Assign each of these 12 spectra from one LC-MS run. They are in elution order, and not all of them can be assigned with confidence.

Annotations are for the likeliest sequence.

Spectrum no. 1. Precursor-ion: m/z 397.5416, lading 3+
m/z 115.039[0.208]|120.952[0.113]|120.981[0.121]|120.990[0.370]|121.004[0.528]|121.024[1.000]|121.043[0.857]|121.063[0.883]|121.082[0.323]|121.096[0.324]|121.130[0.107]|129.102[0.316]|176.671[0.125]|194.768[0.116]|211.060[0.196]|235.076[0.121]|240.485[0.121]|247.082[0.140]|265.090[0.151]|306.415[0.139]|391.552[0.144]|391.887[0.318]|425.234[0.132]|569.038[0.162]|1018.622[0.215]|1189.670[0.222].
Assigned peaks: nothing assigned
Suggested sequence: unidentified

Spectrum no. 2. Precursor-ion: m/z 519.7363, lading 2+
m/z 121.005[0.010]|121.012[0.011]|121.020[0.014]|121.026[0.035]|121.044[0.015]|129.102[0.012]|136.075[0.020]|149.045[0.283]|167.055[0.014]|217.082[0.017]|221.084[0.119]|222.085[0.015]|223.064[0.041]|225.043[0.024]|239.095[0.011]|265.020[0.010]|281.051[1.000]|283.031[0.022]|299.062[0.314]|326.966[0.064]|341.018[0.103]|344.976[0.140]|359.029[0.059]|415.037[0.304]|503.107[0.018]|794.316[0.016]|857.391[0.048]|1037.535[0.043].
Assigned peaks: nothing assigned
Suggested sequence: none found

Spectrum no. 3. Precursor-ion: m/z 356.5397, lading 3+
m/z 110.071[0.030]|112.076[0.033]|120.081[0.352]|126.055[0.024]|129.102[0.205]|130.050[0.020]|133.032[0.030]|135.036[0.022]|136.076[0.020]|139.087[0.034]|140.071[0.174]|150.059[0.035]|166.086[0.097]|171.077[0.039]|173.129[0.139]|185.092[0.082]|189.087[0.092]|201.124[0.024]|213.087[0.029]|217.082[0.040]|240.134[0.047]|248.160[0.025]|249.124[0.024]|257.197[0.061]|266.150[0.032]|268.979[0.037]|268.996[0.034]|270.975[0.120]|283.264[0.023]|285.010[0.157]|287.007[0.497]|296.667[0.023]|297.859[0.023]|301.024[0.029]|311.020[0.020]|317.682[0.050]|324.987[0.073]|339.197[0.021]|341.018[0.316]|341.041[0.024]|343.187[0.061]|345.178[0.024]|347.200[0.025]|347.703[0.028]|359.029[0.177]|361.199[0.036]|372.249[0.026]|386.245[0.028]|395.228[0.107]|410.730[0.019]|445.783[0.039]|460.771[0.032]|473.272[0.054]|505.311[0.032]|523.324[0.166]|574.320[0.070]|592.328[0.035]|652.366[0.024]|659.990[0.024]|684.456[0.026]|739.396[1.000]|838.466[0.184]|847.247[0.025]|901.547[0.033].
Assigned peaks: nothing assigned
Suggested sequence: none found
Several fragments fit a peptide of similar m/z: ETVSEKKTF/3 at m/z 356.86, with y1 (166.086), y3 (395.228), y4 (523.324), y5 (652.366), y6 (739.396), y7 (838.466)

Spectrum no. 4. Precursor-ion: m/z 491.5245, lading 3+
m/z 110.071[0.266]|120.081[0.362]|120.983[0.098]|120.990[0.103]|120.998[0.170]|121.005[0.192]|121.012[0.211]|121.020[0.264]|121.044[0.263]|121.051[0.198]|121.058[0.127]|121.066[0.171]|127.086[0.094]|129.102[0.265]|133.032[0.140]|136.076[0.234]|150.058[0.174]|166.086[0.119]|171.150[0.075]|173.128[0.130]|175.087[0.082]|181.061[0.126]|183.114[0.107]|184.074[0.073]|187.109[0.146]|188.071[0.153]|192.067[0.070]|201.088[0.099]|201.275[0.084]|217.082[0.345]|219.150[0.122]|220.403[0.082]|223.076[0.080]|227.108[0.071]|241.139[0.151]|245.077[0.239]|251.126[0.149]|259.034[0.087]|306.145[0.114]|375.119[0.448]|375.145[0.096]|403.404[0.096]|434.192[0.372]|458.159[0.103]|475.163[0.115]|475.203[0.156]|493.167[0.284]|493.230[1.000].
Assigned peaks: nothing assigned
Suggested sequence: no confident match

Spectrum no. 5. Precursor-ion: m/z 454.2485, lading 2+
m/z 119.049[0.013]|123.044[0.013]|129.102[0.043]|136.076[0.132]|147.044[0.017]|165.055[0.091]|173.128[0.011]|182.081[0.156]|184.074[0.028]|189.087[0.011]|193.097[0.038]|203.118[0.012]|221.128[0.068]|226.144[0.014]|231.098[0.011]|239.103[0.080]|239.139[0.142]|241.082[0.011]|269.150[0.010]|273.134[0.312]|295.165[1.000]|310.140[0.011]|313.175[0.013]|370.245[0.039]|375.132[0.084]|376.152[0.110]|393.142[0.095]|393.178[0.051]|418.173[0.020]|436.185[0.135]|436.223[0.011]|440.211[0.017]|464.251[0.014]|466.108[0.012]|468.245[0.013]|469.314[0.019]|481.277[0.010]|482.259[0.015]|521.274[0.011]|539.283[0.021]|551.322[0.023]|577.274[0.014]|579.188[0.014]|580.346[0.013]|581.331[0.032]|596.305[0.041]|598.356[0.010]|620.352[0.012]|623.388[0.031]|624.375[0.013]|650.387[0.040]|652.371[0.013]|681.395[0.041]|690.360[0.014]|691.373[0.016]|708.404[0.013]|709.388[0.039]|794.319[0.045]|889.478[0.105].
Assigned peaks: y1 (182.081), immonium Y (136.076), y2 (239.103), y6 (650.387), b7-NH3 (709.388), b5-NH3 (581.331), b4-NH3 (482.259), b5-H2O (580.346), b6-NH3 (652.371), b7-H2O (708.404), b2-NH3 (241.082), y3 (310.140), b5 (598.356), b4-H2O (481.277)
Suggested sequence: QEKIVAGY
How sure: 0.85
Formula: C41H66N10O13
Calculated monoisotopic mass: 906.4811 Da
Mass error: +1.5 ppm
Cleavages seen: 4 of 7
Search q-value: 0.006
Protein's organism: Homo sapiens

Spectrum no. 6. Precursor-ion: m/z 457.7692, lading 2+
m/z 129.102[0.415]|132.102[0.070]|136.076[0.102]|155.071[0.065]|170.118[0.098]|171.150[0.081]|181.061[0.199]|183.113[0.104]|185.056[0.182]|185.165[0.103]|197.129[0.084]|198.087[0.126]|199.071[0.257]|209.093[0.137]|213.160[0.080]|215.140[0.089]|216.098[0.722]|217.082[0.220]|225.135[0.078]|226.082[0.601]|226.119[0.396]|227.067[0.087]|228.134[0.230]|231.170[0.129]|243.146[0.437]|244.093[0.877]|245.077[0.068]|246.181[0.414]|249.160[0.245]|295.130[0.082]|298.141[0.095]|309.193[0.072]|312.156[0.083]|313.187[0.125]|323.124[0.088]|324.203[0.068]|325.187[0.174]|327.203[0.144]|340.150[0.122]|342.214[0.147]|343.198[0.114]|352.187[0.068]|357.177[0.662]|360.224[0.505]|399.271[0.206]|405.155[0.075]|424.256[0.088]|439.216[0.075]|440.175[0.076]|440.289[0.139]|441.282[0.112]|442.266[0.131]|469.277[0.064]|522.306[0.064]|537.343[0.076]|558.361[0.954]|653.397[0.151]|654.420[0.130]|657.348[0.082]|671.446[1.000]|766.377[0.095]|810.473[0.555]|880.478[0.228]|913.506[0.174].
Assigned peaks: y6 (671.446), y5 (558.361), b2 (244.093), a2 (216.098), b3 (357.177), b2-H2O (226.082), y3 (360.224), internal-NK (243.146), y2 (246.181), y3-H2O (342.214), y4-NH3 (442.266), y6-NH3 (654.420), internal-VVN (313.187), b3-NH3 (340.150), y3-NH3 (343.198), y4-H2O (441.282), internal-LV-CO (185.165), b2-NH3 (227.067), internal-LV (213.160), b4-NH3 (439.216)
Suggested sequence: NELVVNKV
How sure: 0.80

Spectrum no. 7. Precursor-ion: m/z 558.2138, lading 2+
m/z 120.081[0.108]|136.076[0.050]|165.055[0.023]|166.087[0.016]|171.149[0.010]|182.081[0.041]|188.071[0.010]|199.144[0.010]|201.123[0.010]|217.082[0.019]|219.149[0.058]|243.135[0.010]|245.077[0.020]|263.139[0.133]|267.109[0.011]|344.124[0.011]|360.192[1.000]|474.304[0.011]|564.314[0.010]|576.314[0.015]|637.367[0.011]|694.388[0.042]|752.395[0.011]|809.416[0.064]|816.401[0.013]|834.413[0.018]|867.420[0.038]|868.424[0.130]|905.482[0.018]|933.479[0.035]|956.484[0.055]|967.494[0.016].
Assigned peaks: immonium Y (136.076), y1 (182.081), b2 (245.077), a2 (217.082)
Suggested sequence: DELDSMENY
How sure: 0.30

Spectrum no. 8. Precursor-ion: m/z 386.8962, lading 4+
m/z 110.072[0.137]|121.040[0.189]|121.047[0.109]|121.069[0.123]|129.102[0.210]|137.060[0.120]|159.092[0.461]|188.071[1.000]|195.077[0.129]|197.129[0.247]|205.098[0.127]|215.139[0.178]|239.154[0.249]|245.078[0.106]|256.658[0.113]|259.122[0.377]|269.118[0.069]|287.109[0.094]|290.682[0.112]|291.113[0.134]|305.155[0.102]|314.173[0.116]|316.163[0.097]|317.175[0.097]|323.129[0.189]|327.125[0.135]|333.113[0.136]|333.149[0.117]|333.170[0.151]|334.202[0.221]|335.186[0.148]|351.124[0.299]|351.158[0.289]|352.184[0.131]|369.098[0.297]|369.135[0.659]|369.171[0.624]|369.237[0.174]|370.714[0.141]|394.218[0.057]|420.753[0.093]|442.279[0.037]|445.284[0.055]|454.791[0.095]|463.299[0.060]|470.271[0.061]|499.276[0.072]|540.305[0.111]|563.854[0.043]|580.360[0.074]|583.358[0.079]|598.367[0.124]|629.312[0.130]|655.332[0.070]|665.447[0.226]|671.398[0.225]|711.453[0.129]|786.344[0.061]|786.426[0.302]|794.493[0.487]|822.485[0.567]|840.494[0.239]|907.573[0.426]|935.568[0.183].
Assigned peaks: nothing assigned
Suggested sequence: no reliable match

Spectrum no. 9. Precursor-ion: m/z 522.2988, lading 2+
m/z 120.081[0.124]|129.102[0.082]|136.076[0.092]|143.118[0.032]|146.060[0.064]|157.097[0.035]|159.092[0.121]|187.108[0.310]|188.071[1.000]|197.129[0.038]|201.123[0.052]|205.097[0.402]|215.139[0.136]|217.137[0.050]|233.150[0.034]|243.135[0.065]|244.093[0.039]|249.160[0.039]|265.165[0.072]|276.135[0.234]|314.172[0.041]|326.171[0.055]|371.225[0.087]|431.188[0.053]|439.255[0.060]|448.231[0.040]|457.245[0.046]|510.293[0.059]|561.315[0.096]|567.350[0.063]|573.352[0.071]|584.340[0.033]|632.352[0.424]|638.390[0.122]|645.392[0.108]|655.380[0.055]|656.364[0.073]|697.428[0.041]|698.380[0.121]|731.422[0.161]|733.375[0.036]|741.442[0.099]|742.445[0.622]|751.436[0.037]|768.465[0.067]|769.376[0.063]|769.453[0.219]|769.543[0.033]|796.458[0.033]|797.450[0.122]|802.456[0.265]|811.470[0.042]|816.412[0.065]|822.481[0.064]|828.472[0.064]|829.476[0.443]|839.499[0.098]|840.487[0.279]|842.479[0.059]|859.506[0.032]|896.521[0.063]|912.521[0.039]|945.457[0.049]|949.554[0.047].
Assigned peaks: y1 (205.097), y2 (276.135), immonium W (159.092), b9 (839.499), b8 (768.465), b9-NH3 (822.481), b5-NH3 (510.293), b7 (697.428), b8-NH3 (751.436), b6 (584.340)
Suggested sequence: KVADIGLAAW
How sure: 0.95
Formula: C49H78N12O13
Calculated monoisotopic mass: 1042.5811 Da
Mass error: +1.8 ppm
Cleavages seen: 4 of 9
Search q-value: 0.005
Protein's organism: Homo sapiens

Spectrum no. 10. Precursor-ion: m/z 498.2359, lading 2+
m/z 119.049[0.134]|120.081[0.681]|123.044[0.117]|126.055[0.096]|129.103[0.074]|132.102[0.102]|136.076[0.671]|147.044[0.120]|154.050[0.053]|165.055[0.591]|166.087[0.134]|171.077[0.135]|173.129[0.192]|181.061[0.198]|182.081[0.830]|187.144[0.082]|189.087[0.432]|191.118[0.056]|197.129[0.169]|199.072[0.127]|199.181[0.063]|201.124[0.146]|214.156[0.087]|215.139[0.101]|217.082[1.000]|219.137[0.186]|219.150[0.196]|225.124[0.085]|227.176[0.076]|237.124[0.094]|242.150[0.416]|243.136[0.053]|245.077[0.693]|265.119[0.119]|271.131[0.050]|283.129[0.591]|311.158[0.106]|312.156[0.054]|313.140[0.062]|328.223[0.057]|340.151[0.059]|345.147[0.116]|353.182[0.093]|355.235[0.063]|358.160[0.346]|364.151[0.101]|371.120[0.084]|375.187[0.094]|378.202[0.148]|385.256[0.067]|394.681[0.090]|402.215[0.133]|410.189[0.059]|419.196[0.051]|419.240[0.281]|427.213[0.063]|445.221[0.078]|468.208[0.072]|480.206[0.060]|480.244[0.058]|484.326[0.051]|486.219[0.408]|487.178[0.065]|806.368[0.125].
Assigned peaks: nothing assigned
Suggested sequence: no peptide assigned

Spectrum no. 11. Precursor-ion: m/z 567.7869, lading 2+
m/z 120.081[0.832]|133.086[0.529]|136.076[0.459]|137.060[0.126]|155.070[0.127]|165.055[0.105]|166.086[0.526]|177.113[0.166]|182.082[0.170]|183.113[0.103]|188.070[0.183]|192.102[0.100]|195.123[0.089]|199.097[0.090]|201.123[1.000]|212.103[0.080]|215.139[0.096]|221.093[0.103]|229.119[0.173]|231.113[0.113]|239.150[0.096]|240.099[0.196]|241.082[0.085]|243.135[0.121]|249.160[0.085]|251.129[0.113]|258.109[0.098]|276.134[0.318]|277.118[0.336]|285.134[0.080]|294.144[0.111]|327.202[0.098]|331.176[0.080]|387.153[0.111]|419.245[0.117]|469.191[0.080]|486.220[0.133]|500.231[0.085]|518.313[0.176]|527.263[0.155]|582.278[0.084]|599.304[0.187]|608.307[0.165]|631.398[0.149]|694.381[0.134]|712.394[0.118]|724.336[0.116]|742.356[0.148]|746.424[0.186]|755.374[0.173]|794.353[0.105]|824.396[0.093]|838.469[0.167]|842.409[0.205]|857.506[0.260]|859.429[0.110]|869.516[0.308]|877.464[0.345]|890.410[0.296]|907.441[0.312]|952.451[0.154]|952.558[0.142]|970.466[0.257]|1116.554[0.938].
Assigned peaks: immonium F (120.081), y1 (166.086), y7 (877.464), y2-NH3 (277.118), y2-H2O (276.134), b2-H2O (240.099), b5 (599.304), b6-H2O (694.381), b4 (486.220), b6 (712.394), b3 (387.153), y2 (294.144), b2 (258.109), b2-NH3 (241.082), b5-NH3 (582.278), b4-NH3 (469.191)
Suggested sequence: QEEVLLEQF
How sure: 0.99
Formula: C51H79N11O18
Calculated monoisotopic mass: 1133.5605 Da
Mass error: -1.1 ppm
Cleavages seen: 7 of 8
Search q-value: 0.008
Protein's organism: Homo sapiens
Probable co-eluting peptide: DLIEHFSQF/2 at m/z 568.27, with b2 (229.119), b5 (608.307), b6 (755.374), y6 (794.353), b7 (842.409), b8 (970.466)

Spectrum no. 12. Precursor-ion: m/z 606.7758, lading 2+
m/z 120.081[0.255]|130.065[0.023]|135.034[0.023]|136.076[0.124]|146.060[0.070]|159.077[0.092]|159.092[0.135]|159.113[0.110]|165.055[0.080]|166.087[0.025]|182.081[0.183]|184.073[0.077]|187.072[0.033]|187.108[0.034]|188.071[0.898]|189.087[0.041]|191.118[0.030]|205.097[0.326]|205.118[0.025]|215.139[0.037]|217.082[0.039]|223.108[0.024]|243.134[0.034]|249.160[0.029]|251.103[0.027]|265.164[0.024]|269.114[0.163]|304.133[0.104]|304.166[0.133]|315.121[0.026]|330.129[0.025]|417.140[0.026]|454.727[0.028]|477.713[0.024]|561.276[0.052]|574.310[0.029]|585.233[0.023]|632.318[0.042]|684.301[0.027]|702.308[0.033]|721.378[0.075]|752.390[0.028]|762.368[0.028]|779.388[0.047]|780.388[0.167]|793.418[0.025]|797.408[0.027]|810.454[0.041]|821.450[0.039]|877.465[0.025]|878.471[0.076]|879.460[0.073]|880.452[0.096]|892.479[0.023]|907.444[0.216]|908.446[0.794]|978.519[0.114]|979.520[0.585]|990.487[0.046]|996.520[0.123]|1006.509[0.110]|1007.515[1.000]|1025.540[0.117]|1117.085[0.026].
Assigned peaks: nothing assigned
Suggested sequence: no peptide assigned
Several fragments fit a peptide of similar m/z: DAFARAFQVW/2 at m/z 605.80, with b2 (187.072), y1 (205.097), y2 (304.166), b5 (561.276), b6 (632.318), b7 (779.388), y7 (877.465), b8 (907.444), b9 (1006.509)

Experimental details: In terms of species, the sample is from Homo sapiens. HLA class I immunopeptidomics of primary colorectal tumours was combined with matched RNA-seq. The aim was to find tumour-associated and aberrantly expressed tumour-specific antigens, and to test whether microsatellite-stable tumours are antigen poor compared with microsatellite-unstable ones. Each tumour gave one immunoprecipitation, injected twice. Recorded for this sample: material: primary tumor tissue (large intestine); clinical group: colorectal adenocarcinoma; extract: HLA class I peptides (W6/32 immunoprecipitation). Peptides analyzed as is, no protease digest. The mass spectrometer used for acquisition was Orbitrap Ascend.